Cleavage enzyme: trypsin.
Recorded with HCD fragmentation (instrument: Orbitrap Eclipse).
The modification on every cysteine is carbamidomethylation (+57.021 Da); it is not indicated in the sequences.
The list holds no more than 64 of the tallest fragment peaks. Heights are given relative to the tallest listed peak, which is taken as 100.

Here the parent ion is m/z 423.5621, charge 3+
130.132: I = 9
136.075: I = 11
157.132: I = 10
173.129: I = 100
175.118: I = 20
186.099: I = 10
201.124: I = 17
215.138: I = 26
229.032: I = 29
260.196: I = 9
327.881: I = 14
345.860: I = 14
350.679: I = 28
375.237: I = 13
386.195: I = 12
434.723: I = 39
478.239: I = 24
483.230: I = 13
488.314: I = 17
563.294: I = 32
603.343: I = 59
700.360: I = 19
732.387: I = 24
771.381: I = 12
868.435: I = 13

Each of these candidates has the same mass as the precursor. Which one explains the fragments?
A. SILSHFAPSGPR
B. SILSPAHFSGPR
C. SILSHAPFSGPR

Candidate B.

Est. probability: 99%
Peak labels:
  175.118 y1
  563.294 y5
  700.360 y6
  350.679 y6++
  771.381 y7
  386.195 y7++
  868.435 y8
  434.723 y8++
  478.239 y9++
  201.124 b2
  173.129 a2